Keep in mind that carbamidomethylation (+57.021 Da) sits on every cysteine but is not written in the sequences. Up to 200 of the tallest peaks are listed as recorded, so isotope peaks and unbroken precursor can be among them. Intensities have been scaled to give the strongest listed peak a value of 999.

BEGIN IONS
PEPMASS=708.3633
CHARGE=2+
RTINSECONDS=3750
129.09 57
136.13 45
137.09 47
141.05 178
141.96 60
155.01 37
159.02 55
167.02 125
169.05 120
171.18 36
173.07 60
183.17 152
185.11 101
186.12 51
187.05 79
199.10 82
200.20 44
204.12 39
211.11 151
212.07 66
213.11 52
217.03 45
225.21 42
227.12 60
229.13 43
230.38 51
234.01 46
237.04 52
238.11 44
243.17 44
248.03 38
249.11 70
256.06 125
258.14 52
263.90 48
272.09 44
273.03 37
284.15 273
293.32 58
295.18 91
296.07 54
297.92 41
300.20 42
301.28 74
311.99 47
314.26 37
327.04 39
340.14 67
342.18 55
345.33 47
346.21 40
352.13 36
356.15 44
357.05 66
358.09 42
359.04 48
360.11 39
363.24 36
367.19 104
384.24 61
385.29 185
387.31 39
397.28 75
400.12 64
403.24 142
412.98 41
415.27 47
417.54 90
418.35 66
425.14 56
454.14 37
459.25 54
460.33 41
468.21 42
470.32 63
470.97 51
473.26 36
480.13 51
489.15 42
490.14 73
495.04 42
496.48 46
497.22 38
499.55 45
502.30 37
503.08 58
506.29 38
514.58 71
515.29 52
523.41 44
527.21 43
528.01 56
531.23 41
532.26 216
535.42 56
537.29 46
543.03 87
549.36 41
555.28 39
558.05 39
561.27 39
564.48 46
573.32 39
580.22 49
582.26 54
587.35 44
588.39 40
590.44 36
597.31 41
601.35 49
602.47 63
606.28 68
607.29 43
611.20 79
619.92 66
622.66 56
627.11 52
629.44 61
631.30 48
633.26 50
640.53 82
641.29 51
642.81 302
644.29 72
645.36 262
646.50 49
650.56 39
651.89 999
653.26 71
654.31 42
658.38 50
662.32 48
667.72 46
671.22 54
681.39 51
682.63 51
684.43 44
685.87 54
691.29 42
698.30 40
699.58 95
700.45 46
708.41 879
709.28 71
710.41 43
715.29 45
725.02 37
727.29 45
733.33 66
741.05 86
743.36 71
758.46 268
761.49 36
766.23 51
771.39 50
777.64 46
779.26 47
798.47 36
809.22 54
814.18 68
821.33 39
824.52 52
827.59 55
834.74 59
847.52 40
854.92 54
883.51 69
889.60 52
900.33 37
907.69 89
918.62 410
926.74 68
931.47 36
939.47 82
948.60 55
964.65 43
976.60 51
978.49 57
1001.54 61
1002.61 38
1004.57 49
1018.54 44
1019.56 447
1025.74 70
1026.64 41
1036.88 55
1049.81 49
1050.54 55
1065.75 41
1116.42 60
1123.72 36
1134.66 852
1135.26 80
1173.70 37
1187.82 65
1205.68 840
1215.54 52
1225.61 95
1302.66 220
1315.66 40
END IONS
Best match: LPADTCLLEFAR[Label:13C(6)15N(4)]
Match confidence: very high, 99%
Modifications: a heavy SILAC label on R12
Error: -2.4 ppm
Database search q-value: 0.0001
Peak annotations: [(183.17, "a2"), (185.11, "y1"), (211.11, "b2"), (256.06, "y2"), (385.29, "y3-H2O"), (397.28, "b4"), (403.24, "y3"), (470.32, "a5"), (532.26, "y4"), (642.81, "y11-H2O 2+"), (645.36, "y5"), (646.50, "y5 M+1"), (651.89, "y11 2+"), (658.38, "b6"), (699.58, "parent-H2O 2+"), (758.46, "y6"), (771.39, "b7"), (918.62, "y7"), (1001.54, "y8-H2O"), (1002.61, "y8-H2O M+1"), (1019.56, "y8"), (1134.66, "y9"), (1205.68, "y10"), (1302.66, "y11")]

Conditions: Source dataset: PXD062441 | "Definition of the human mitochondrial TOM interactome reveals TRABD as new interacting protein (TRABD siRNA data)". In terms of species, the sample is from Homo sapiens. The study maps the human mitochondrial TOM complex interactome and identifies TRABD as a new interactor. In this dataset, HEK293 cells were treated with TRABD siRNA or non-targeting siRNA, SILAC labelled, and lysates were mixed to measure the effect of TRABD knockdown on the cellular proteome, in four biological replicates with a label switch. Sample conditions: strain: HEK293 Flp-In T-REx; material: whole cell lysate; medium: SILAC DMEM high glucose with 10% dialyzed FBS; time: 72 h after siRNA transfection; silac mix: TRABD siRNA versus non-targeting siRNA. Protease for the digest: trypsin. These are HCD spectra acquired on Orbitrap Ascend. Fragment tolerance: 0.5 m/z.